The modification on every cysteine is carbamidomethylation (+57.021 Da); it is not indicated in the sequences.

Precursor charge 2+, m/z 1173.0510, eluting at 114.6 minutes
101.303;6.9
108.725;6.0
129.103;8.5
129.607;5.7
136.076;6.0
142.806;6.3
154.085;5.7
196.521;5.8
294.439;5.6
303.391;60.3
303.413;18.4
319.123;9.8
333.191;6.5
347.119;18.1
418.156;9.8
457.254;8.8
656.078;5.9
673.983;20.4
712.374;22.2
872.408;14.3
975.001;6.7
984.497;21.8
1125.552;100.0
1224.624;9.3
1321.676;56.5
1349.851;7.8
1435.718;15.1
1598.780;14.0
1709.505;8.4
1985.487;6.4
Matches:
* CWASEIYNPVPGVCPSAPANR	0.99
Modifications: only the fixed ones; Calculated mass: 2344.0729 Da; Precursor error: +6.2 ppm; Intensity explained: 57%; Bonds covered: 10 of 20
Ion assignments:
101.303;6.9 [?]
108.725;6.0 [?]
129.103;8.5 [?]
129.607;5.7 [?]
136.076;6.0 [imm. Y]
142.806;6.3 [?]
154.085;5.7 [?]
196.521;5.8 [?]
294.439;5.6 [?]
303.391;60.3 [?]
303.413;18.4 [?]
319.123;9.8 [a2]
333.191;6.5 [?]
347.119;18.1 [b2]
418.156;9.8 [b3]
457.254;8.8 [y4]
656.078;5.9 [?]
673.983;20.4 [?]
712.374;22.2 [y7]
872.408;14.3 [y8]
975.001;6.7 [?]
984.497;21.8 [?]
1125.552;100.0 [y11]
1224.624;9.3 [y12]
1321.676;56.5 [y13]
1349.851;7.8 [?]
1435.718;15.1 [y14]
1598.780;14.0 [y15]
1709.505;8.4 [?]
1985.487;6.4 [?]

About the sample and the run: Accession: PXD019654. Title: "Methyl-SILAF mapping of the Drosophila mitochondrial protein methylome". Source organism: Drosophila melanogaster. Digestion of the proteins employed trypsin. Fragmented by HCD.